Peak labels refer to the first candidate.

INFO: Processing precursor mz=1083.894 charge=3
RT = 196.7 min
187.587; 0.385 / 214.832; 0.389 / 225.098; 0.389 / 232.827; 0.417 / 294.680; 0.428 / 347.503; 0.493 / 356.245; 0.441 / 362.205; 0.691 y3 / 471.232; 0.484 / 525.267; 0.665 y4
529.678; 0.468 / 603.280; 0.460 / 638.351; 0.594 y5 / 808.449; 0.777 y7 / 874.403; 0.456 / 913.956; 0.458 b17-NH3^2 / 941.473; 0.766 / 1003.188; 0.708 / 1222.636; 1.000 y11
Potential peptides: {"SNDLGAVFVTHIIDDVFAIADEVAVLYQSK": "possible"}
Precursor neutral mass: 3248.660 Da

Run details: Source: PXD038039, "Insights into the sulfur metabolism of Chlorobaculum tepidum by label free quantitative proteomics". Source species: Chlorobaculum tepidum TLS. Sample details: material: whole cell lysate; time: 40 hours post incubation. Proteolysis was carried out with trypsin. These are HCD spectra.